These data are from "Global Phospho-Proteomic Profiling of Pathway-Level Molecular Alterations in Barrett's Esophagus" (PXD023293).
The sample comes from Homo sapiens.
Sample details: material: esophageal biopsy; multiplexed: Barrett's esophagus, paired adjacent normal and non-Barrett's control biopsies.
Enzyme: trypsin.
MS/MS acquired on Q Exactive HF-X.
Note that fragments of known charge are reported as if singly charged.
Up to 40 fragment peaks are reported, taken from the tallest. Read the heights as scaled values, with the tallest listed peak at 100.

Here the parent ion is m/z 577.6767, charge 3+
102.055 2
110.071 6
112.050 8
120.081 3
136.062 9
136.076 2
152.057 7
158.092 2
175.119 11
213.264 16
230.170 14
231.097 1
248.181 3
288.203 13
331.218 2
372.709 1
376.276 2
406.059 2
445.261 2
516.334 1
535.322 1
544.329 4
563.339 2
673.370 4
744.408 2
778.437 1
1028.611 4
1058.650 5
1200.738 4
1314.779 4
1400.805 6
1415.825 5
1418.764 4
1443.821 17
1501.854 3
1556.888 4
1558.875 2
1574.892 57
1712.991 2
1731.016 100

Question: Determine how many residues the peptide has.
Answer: It has 12 residues.

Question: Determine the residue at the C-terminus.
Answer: R (arginine).

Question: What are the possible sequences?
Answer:
#1 (tmt)-TGGVEAVK(tmt)NELR	0.99

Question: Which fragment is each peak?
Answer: 175.119: y1 | 288.203: y2 | 1058.650: y7 | 1400.805: y11 | 331.218: b1 | 445.261: b3 | 544.329: b4 | 673.370: b5 | 744.408: b6 | 1200.738: b8 | 1314.779: b9 | 1443.821: b10 | 158.092: y1-NH3 | 516.334: a4 | 1415.825: a10 | 1731.016: precursor | 102.055: imm(E) | 230.170: cleaved tag

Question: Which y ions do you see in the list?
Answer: y1, y2, y7 and y11.

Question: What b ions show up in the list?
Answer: b1, b3, b4, b5, b6, b8, b9 and b10.

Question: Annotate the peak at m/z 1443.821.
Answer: The signal at m/z 1443.821 is annotated b10: the first 10 residues (TGGVEAVKNE), charge 1+.